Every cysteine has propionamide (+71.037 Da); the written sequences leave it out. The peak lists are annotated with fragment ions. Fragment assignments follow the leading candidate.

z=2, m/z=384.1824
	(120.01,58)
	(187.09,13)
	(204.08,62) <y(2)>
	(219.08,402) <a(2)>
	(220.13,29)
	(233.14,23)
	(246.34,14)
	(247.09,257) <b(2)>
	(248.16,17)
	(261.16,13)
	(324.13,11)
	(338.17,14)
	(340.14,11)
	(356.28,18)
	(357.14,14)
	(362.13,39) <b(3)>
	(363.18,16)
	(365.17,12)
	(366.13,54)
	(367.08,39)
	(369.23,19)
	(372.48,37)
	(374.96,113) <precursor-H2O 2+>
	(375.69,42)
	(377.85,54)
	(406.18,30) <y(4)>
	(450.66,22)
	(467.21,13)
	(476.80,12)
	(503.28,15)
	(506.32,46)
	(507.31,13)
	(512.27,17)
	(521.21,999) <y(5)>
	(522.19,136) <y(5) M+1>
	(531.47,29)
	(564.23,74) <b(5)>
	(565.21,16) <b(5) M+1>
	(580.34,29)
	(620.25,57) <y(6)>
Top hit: FVDSDGK 98%
Mods: none
Formula: C33H50N8O13
Calculated mass: 766.3497 Da
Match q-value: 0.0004

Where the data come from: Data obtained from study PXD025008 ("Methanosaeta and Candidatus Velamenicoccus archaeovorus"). Conditions of this sample: run type: fraction series; organism: Methanosaeta and Candidatus Velamenicoccus archaeovorus (enrichment culture); material: cells; medium: methanogenic medium with limonene as carbon source; extract: 10 000 S pellet (10kS cells); fraction: gel slice 02. The digesting enzyme was trypsin. Instrument = LTQ Orbitrap Velos; fragmentation = CID. Fragment masses are of low resolution, good to about 0.5 m/z.